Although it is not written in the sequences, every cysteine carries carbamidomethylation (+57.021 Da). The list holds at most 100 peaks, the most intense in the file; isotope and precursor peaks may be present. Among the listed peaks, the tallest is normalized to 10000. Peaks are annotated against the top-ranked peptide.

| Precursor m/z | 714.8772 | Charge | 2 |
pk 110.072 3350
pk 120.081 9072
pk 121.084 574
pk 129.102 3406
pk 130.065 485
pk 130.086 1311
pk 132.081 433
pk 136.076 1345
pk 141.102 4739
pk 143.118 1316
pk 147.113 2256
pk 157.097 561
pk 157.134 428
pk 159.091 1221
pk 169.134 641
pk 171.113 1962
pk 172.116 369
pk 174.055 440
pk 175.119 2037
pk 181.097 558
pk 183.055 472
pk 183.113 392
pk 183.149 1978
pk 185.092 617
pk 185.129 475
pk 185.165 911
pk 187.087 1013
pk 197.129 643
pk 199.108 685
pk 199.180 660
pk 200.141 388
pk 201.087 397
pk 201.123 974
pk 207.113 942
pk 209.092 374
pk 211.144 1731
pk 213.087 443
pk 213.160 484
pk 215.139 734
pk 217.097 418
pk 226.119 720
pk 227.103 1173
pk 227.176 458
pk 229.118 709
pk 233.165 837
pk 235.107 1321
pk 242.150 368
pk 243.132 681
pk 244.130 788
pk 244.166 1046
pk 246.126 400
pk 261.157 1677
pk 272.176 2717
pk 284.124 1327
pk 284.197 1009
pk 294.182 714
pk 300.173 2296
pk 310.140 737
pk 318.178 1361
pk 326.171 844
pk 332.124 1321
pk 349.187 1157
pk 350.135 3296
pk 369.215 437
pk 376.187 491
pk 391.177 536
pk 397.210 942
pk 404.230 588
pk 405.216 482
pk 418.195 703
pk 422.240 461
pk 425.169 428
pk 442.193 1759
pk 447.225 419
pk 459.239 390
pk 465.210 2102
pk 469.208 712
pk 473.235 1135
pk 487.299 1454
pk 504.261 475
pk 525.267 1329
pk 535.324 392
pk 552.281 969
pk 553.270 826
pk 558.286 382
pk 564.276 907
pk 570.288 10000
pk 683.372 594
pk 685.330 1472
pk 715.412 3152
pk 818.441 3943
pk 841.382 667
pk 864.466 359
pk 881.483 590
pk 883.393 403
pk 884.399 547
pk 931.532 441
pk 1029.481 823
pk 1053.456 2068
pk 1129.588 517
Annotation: 120.081 -> imm F; 121.084 -> imm F M+1; 129.102 -> y1-H2O; 130.086 -> y1-NH3; 147.113 -> y1; 159.091 -> imm W; 244.130 -> y2-NH3; 261.157 -> y2; 272.176 -> a2; 300.173 -> b2; 310.140 -> int(PPD); 376.187 -> y3; 391.177 -> int(WFG); 447.225 -> int(FGIE); 473.235 -> y4; 504.261 -> b4; 552.281 -> y5-H2O; 570.288 -> y5; 683.372 -> y6; 1129.588 -> y10
Suggested sequence: IWFGIEIPPDNK [very strong]
Mods: none | Molecular formula: C69H101N15O18 | Calculated mass: 1427.7449 Da | Matched intensity: 34% | Cleavages seen: 8 of 11 | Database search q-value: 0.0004 | Neutral mass: 1427.740 Da | Order not fixed by the main ion series: I1-W2, F3-G4, I5-E6

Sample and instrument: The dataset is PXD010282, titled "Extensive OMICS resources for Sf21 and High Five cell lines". Species listed for the study: Spodoptera frugiperda and Trichoplusia ni. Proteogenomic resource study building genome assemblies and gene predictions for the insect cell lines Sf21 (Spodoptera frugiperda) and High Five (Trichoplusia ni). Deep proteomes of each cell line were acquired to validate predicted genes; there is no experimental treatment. For digestion, trypsin was used. Where isotope peaks gave a fragment's charge, it was converted to its singly charged m/z.